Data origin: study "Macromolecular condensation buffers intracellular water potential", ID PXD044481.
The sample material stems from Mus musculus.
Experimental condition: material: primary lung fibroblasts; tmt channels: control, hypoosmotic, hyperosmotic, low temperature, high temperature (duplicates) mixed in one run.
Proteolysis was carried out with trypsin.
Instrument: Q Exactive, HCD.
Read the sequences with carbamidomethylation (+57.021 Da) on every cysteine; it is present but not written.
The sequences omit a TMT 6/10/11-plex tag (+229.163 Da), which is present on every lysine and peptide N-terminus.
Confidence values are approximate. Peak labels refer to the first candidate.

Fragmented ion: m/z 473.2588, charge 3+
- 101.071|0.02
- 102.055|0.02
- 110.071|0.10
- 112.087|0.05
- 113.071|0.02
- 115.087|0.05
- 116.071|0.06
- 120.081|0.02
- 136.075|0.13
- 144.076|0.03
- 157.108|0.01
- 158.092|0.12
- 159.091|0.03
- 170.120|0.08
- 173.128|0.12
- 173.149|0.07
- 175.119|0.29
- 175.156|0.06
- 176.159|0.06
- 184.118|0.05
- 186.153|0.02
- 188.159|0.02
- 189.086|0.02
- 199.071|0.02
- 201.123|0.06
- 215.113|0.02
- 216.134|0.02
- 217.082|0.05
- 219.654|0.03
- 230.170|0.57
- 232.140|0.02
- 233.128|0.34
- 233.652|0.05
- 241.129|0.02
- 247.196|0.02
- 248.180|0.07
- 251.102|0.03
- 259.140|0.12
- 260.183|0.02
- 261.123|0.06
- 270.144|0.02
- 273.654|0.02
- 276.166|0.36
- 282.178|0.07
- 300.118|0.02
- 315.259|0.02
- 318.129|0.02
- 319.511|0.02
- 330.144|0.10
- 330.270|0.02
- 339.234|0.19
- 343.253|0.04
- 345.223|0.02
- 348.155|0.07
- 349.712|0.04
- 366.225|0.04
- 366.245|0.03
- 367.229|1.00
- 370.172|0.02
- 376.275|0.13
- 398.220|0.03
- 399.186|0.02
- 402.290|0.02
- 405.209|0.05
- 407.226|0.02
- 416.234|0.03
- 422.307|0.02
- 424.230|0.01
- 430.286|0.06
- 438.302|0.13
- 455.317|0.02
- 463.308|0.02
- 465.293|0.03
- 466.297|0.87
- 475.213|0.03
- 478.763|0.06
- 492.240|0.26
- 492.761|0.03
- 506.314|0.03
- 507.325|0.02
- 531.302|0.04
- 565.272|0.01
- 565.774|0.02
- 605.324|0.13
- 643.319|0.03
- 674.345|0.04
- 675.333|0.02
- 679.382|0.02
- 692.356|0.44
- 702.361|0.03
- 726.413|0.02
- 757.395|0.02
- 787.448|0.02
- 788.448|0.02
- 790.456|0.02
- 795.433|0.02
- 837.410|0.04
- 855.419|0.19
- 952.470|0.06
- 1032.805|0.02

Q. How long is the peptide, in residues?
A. 10 residues.

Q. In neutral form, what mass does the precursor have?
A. 1416.755 Da, found by subtracting 1.00728 from the m/z and multiplying the difference by 3.

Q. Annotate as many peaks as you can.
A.
y1	175.119
y2	276.166
y3	405.209
y4	492.240
y5	605.324
y6	692.356
y7	855.419
y8	952.470
b1	367.229
b1++	184.118
b2	466.297
b2++	233.652
b3++	282.178
b4	726.413
b5++	407.226
y1-H2O	157.108
y1-NH3	158.092
y2-NH3	259.140
y4-NH3	475.213
y6-H2O	674.345
y6-NH3	675.333
y7-H2O	837.410
b5-H2O	795.433
b5-H2O++	398.220
a1	339.234
a2	438.302
SL-CO internal	173.128
SE-CO internal	189.086
SE-H2O internal	199.071
SL internal	201.123
SE internal	217.082
PY-CO internal	233.128
YS internal	251.102
PY internal	261.123
SET-H2O internal	300.118
SET internal	318.129
PYS-H2O internal	330.144
PYS internal	348.155
immonium E	102.055
immonium H	110.071
immonium R-NH3	112.087
immonium Y	136.075
tag ion	230.170

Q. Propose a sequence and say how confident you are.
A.
1) HVPYSLSETR 99%

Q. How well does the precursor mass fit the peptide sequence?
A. Calculation gives m/z 473.2594, hence an error of -1.3 ppm.

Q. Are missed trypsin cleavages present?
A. None.

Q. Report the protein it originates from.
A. Protein canopy homolog 4 (Cnpy4, Q8BQ47), residues 82 to 91.

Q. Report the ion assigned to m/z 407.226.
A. What appears at m/z 407.226 is b5++, namely the first 5 residues (HVPYS), charge 2+.